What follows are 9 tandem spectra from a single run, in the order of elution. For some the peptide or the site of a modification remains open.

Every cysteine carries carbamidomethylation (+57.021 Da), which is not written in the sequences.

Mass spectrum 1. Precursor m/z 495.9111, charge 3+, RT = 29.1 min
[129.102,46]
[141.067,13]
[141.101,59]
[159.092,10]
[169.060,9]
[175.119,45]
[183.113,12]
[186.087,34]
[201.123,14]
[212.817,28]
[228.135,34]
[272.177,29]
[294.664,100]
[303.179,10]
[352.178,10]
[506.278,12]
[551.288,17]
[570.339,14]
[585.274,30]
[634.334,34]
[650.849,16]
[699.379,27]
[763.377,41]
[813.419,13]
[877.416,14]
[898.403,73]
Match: LWPRDDDERQR (confidence 90%)
Precursor error: -0.4 ppm
Matched intensity: 41%
Observed mass: 1484.711 Da
Residues the ladder does not order: L1-D6, E8-R9
Peak annotations:
294.66: y4++
898.40: b7
175.12: y1
585.27: y9-NH3++
272.18: a2
159.09: W immonium
303.18: y2
352.18: y5++

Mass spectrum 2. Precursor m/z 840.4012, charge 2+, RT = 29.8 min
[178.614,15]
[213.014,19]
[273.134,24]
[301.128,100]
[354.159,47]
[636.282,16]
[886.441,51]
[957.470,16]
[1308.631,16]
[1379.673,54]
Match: HYAHVDAPGHADYVK (confidence 90%)
Precursor error: +1.6 ppm
Matched intensity: 91%
Protein match: Elongation factor Tu (tuf, A0ACD4B3X4)
Observed mass: 1678.788 Da
Residues the ladder does not order: H1-Y2, H4-D6, P8-D12, Y13-K15
Peak annotations:
301.13: b2
1379.67: y13
886.44: y8
354.16: b3-H2O
273.13: a2
1308.63: y12
636.28: b12++
957.47: y9

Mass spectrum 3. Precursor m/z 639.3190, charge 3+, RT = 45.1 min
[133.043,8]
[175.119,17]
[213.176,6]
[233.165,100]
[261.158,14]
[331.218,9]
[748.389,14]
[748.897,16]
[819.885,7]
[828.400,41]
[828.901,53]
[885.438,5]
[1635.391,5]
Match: FICGTQEQHLELERR (confidence 90%)
Precursor error: -1.0 ppm
Matched intensity: 94%
Protein match: 2-amino-3-ketobutyrate coenzyme A ligase (kbl, A0AAD3X5W5)
Observed mass: 1914.935 Da
Residues the ladder does not order: F1-I2, G4-E13
Peak annotations:
233.17: a2
828.90: y13++ 13C
828.40: y13++
175.12: y1
748.90: y12++ 13C
261.16: b2
748.39: y12++
331.22: y2
133.04: C(cam) immonium
819.89: y13-NH3++

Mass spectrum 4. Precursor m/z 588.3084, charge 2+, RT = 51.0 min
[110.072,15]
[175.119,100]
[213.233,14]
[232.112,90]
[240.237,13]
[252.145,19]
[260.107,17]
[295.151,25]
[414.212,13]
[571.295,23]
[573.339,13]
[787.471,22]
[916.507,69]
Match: CVETITPLSR (confidence 90%)
Precursor error: +0.5 ppm
Matched intensity: 72%
Observed mass: 1174.602 Da
Residues the ladder does not order: C1-V2, T4-I5, T6-S9
Peak annotations:
175.12: y1
232.11: a2
916.51: y8
787.47: y7
260.11: b2
573.34: y5

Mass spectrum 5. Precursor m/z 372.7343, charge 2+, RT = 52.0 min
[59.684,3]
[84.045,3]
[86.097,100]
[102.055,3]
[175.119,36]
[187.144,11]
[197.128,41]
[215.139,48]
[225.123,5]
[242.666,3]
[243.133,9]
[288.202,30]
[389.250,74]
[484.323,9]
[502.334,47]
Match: TLAGLAAK (confidence 60%)
Observed mass: 743.454 Da
Peak annotations:
86.10: L/I immonium
215.14: b2
197.13: b2-H2O
187.14: a2

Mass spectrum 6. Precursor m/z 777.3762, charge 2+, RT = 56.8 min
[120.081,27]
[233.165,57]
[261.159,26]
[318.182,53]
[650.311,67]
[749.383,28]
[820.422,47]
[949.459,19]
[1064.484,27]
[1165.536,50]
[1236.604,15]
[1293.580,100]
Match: LFGATDEAVSTESAR (confidence 99%)
Precursor error: +0.6 ppm
Matched intensity: 97%
Observed mass: 1552.738 Da
Residues the ladder does not order: L1-F2, S10-R15
Peak annotations:
1293.58: y13
650.31: y6
233.17: a2
318.18: b3
1165.54: y11
820.42: y8
749.38: y7
1064.48: y10
120.08: F immonium
261.16: b2
949.46: y9

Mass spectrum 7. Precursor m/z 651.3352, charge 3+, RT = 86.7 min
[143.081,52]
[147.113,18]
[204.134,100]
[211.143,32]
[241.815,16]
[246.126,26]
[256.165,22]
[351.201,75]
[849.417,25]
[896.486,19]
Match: AALSAFEELRAEQNAFGK (confidence 90%)
Precursor error: +2.0 ppm
Matched intensity: 69%
Protein match: Serine--tRNA ligase (serS, A0AAD3X2E1)
Observed mass: 1950.984 Da
Residues the ladder does not order: S4-A15
Peak annotations:
204.13: y2
351.20: y3
143.08: b2
256.17: b3
147.11: y1

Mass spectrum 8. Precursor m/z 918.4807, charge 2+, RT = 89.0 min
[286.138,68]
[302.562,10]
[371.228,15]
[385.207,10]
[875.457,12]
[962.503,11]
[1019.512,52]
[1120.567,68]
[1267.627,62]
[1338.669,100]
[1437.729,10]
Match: LGDLVAFTGSASTAEQLR (confidence 90%)
Precursor error: +2.4 ppm
Matched intensity: 94%
Observed mass: 1834.947 Da
Residues the ladder does not order: L1-D3, A11-R18
Peak annotations:
1338.67: y13
286.14: b3
1120.57: y11
1267.63: y12
1019.51: y10
875.46: y8
962.50: y9
1437.73: y14
385.21: int GDLV

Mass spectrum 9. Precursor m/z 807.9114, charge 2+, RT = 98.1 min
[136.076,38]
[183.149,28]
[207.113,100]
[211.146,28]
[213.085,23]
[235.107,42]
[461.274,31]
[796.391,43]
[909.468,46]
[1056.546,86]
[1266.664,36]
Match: AYNPLFIYGDSGLGK (confidence 90%)
Precursor error: -0.4 ppm
Matched intensity: 95%
Observed mass: 1613.808 Da
Residues the ladder does not order: A1-Y2, P4-L5, Y8-D10, S11-K15
Peak annotations:
207.11: a2
1056.55: y10
909.47: y9
796.39: y8
235.11: b2
136.08: Y immonium
1266.66: y12
461.27: y5
183.15: int PL-CO
211.15: int PL

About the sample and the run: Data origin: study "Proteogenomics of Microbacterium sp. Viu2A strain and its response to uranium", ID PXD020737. Species: Microbacterium sp. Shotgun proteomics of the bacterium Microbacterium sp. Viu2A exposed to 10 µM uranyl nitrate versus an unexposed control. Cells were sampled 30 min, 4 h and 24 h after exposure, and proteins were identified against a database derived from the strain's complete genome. Digestion: trypsin. The data come from Q Exactive HF.